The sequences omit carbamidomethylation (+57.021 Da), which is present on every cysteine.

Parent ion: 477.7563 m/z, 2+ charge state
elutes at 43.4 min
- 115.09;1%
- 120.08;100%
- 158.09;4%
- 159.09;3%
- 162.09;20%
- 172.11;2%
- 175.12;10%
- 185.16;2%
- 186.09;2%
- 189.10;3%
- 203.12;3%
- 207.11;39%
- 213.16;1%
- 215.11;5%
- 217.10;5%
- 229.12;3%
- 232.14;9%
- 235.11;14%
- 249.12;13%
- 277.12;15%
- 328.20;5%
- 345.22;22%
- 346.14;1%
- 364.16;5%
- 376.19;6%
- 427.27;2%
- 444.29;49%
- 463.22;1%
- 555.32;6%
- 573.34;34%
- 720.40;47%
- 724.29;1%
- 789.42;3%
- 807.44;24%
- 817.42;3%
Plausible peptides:
1. FSFEVIGR	99%
Modified residues: none; Matched intensity: 91%; Neutral mass: 953.498 Da; Stretches of unproven order: none
Peak labels:
175.12	y(1)
232.14	y(2)
345.22	y(3)
444.29	y(4)
573.34	y(5)
720.40	y(6)
807.44	y(7)
235.11	b(2)
158.09	y(1)-NH3
215.11	y(2)-NH3
328.20	y(3)-NH3
427.27	y(4)-NH3
555.32	y(5)-H2O
789.42	y(7)-H2O
217.10	b(2)-H2O
364.16	b(3)-H2O
207.11	a(2)
185.16	internal VI-CO
213.16	internal VI
229.12	internal EV
249.12	internal FE-CO
277.12	internal FE
376.19	internal FEV
463.22	internal SFEV
120.08	imm F

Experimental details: Derived from Homo sapiens. Fragmentation | HCD.